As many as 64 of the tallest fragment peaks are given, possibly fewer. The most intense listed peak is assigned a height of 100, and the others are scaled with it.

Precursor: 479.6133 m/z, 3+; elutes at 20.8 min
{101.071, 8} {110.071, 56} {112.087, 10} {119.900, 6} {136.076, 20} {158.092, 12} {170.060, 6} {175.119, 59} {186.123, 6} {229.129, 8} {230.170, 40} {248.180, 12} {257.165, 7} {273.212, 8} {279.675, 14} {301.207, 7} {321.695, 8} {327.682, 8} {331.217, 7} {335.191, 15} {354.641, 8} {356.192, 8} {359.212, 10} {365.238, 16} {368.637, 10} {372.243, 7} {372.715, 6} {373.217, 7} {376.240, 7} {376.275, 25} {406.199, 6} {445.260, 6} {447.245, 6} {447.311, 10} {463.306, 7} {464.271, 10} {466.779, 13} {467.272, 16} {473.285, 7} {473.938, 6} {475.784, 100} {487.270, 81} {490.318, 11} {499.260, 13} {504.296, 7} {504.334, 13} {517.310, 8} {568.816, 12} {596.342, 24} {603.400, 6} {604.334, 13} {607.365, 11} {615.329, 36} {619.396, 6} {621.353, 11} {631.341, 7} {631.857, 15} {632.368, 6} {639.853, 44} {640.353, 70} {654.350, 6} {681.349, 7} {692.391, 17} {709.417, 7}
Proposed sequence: (tmt)-EALANAVVHGAR [0.40]
Assigned peaks: {"imm H": 110.071, "imm R-NH3": 112.087, "y1-NH3": 158.092, "y1": 175.119, "y2-NH3": 229.129, "whole tag": 230.170, "a1": 331.217, "int(ANAV)": 356.192, "b1": 359.212, "precursor-NH3^3+": 473.938, "y10^2+": 504.296, "b10^2+": 596.342, "y6-NH3": 621.353, "b11^2+": 631.857, "y7-NH3": 692.391, "y7": 709.417}

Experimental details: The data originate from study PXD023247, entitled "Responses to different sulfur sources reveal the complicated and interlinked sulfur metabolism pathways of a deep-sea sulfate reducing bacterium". Organism(s): Oceanidesulfovibrio marinus. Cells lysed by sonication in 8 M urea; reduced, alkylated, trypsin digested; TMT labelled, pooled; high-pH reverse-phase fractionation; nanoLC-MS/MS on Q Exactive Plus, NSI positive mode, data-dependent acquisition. Recorded for this sample: run type: fraction series; strain: CS1; material: cells. Proteins were cut into peptides with trypsin. Which instrument and fragmentation? Q Exactive Plus and HCD.